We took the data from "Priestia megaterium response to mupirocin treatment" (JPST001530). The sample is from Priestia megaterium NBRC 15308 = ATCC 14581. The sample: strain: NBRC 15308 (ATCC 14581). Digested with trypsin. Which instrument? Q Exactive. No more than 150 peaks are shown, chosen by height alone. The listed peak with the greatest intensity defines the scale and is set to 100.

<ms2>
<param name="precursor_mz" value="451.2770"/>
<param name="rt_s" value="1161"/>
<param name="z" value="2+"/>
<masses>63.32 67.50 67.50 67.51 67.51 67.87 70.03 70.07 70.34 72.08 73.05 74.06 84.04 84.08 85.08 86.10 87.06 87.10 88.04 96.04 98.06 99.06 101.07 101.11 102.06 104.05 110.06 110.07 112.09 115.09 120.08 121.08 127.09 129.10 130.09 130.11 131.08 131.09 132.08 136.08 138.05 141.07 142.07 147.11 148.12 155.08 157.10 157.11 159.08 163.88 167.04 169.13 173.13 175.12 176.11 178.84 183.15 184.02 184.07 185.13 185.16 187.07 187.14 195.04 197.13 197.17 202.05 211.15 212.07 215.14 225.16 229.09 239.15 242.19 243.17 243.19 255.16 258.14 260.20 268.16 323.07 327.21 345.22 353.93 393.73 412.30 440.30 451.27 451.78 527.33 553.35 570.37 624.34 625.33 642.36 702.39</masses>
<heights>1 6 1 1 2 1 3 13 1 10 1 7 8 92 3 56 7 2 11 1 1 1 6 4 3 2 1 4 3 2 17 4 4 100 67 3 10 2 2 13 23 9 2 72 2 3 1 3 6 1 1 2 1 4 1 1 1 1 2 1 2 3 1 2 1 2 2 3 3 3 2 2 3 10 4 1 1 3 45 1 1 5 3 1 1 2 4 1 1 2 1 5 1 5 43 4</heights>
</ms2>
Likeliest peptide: RVAISDLK (near certain)
Modifications: none
Chemical formula: C39H72N12O12
Precursor error: +0.2 ppm
Explained intensity: 71%
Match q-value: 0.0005
Source protein: Glycine--tRNA ligase (glyS, A0A0B6AN91)
Protein's organism: Priestia megaterium
Residues the ladder does not order: R1-A3
What each peak is: 72.08 imm(V) | 84.08 imm(K-NH3) | 85.08 imm(K-NH3) 13C | 86.10 imm(L/I) | 87.10 imm(L/I) 13C | 88.04 imm(D) | 101.11 imm(K) | 112.09 imm(R-NH3) | 129.10 y1-H2O | 130.09 y1-NH3 | 130.11 y1-H2O 13C | 131.09 y1-NH3 13C | 147.11 y1 | 148.12 y1 13C | 185.13 int(AI) | 239.15 b2-NH3 | 242.19 y2-H2O | 243.17 y2-NH3 | 243.19 y2-H2O 13C | 255.16 b5-H2O²⁺ | 260.20 y2 | 327.21 b3 | 412.30 a4 | 440.30 b4 | 527.33 b5 | 624.34 b6-H2O | 625.33 b6-NH3 | 642.36 b6